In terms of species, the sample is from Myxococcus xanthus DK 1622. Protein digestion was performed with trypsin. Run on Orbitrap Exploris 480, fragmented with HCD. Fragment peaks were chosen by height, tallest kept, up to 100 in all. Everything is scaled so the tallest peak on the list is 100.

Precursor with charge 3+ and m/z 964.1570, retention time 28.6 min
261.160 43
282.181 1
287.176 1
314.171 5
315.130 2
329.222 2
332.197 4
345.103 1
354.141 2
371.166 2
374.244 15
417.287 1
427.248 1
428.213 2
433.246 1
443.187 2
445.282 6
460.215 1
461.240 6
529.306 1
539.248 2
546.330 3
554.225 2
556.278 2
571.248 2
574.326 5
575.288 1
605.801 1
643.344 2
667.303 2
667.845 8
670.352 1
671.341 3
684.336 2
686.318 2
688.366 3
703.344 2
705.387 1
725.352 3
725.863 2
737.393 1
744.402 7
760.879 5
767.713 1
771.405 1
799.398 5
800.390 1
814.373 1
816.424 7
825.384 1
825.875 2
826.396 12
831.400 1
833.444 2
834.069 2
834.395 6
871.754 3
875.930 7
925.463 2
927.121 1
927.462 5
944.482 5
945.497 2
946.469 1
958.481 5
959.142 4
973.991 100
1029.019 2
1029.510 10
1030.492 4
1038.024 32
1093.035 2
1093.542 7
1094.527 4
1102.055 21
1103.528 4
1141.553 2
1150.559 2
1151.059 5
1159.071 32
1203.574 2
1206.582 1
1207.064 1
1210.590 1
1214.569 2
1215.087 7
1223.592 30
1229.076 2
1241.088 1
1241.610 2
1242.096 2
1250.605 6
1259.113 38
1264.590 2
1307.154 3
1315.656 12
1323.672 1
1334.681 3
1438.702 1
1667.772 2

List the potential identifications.
1. LFIAENQQPVVMADTFRGEPGQSSIR [0.99]

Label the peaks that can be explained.
744.402 y7, 1334.681 y12, 667.845 y12²⁺, 725.352 y13²⁺ +D, 760.879 y14²⁺ +A, 826.396 y15²⁺ +M, 875.930 y16²⁺ +V, 925.463 y17²⁺ +V, 973.991 y18²⁺ +P, 1038.024 y19²⁺ +Q, 1102.055 y20²⁺ +Q, 1159.071 y21²⁺ +N, 1223.592 y22²⁺ +E, 1259.113 y23²⁺ +A, 1315.656 y24²⁺ +I, 261.160 b2 +LF, 374.244 b3 +I, 445.282 b4 +A, 574.326 b5 +E, 688.366 b6 +N, 816.424 b7 +Q, 944.482 b8 +Q, 1151.059 b21²⁺, 1215.087 b22²⁺ +Q, 1029.019 y19-H2O²⁺, 1029.510 y19-NH3²⁺, 1093.035 y20-H2O²⁺, 1093.542 y20-NH3²⁺, 1150.559 y21-NH3²⁺, 1250.605 y23-NH3²⁺, 1307.154 y24-NH3²⁺, 670.352 b6-H2O, 671.341 b6-NH3, 799.398 b7-NH3, 927.462 b8-NH3, 1206.582 b22-NH3²⁺, 417.287 a4, 546.330 a5, 958.481 prec-NH3³⁺, 314.171 internal IAE, 315.130 internal AEN, 332.197 internal FIA, 371.166 internal NQQ, 428.213 internal IAEN, 443.187 internal AENQ, 461.240 internal FIAE

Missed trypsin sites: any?
1 in total, after R17.

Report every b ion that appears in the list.
b2, b3, b4, b5, b6, b7, b8, b21 and b22.